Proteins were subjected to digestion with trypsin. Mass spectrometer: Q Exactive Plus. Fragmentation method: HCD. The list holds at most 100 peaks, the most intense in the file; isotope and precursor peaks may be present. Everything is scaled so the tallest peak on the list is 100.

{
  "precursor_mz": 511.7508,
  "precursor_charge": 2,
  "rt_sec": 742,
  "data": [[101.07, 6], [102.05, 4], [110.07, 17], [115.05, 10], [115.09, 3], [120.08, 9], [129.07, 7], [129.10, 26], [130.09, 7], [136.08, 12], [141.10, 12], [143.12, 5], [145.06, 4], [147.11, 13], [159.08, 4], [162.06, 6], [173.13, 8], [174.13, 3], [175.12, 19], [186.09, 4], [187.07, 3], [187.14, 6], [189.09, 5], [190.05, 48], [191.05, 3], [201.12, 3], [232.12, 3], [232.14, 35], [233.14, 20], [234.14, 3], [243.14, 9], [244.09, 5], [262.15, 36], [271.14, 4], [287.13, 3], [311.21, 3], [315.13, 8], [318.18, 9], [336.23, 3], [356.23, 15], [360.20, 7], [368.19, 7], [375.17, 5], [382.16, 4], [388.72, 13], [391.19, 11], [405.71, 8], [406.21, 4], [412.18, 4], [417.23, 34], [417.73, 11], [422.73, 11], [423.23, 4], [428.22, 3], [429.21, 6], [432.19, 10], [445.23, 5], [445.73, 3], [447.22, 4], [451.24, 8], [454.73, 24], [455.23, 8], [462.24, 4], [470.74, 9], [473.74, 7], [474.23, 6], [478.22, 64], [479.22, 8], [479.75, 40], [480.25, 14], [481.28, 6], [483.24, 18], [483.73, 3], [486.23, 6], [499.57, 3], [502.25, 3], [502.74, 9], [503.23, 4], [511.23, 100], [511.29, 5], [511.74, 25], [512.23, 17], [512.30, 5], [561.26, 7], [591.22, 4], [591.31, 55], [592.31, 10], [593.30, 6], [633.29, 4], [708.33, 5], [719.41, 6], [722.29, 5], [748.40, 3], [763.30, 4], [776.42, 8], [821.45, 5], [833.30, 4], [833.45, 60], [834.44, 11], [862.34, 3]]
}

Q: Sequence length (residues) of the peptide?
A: 7 residues in total.

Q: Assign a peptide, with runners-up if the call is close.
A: (ac)-M(ox)K(gg)LSESR (99%)

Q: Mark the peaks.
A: 102.05 E immonium, 162.06 a1, 175.12 y1, 190.05 b1, 262.15 y2, 368.19 b2-CH4SO, 391.19 y3, 417.23 y6²⁺, 417.73 y6²⁺+i, 432.19 b2, 478.22 y4, 479.22 y4+i, 479.75 parent-CH4SO²⁺, 480.25 parent-CH4SO²⁺+i, 481.28 b3-CH4SO, 502.74 parent-H2O²⁺, 591.31 y5, 592.31 y5+i, 833.45 y6

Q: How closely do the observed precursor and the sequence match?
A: m/z calculated: 511.7504. Resulting error: +0.8 ppm.

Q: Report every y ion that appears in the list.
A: y1, y2, y3, y4, y5 and y6.